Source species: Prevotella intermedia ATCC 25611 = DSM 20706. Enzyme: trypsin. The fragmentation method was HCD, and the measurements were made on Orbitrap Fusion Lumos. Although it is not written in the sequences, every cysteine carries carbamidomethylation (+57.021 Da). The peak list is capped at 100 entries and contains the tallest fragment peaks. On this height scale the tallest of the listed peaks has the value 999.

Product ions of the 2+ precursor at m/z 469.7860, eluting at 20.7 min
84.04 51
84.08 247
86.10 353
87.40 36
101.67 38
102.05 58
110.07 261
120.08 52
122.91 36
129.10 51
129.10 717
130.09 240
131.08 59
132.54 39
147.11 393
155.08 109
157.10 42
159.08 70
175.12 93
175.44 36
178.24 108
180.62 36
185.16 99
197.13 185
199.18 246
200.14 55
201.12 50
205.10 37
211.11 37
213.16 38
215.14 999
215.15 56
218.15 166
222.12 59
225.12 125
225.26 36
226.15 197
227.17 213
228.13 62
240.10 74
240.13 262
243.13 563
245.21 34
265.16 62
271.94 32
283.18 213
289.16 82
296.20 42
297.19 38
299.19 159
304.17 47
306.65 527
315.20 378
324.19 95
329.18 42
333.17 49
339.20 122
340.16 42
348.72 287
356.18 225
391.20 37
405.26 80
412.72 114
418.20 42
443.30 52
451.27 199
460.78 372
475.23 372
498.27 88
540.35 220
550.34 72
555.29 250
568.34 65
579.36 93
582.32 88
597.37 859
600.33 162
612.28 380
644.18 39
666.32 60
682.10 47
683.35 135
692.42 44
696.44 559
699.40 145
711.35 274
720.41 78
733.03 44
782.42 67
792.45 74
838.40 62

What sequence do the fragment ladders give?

The precursor has m/z 469.7860 and charge 2+, which gives a neutral mass of 937.557 Da.

y series read C-terminus first; origin at water plus a proton (19.018):
y1 147.11: +128.09 = K
y2 218.15: +71.04 = A
y3 315.20: +97.05 = P
y4 443.30: +128.10 = K
y5 540.35: +97.05 = P
y6 597.37: +57.02 = G
y7 696.44: +99.07 = V
Whole peptide (MH+) minus the last y ion: 242.12 = perhaps E + L/I, or K + N (order unknown)

The b series is read from the N-terminus and starts from a proton (1.007):
b2 243.13: +242.12 = perhaps E + L/I, or K + N (order unknown)
b ion 792.45: +549.32 = a stretch of undetermined residues
Taking water and the last b ion from MH+ leaves 128.10 = K

Result: [gap 242.12]VGPKPAK, incomplete where a mass is shown.

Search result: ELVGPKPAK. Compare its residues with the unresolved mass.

- EL: calculated 242.127, observed 242.12
Its calculated mass is 937.560 Da, and the precursor gives 937.557.

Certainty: 99%
Identified fragments:
84.04 → immonium E-H2O
84.08 → immonium K-NH3
86.10 → immonium L/I
102.05 → a(1)
129.10 → y(1)-H2O
130.09 → y(1)-NH3
147.11 → y(1)
155.08 → internal GP
157.10 → internal VG
185.16 → internal LV-CO
200.14 → y(2)-H2O
201.12 → y(2)-NH3
213.16 → internal LV
215.14 → a(2)
218.15 → y(2)
225.12 → b(2)-H2O
226.15 → internal PK
243.13 → b(2)
283.18 → internal GPK
297.19 → y(3)-H2O
299.19 → y(6)++
315.20 → y(3)
324.19 → b(3)-H2O
348.72 → y(7)++
405.26 → y(8)++
443.30 → y(4)
460.78 → p-H2O++
540.35 → y(5)
597.37 → y(6)
696.44 → y(7)
792.45 → b(8)
Likely also present: ILVHGEGGR, charge 2, m/z 469.26; its peaks: y(1) 175.12, b(2) 227.17, y(3) 289.16, y(4) 418.20, y(5) 475.23, y(6) 612.28, y(7) 711.35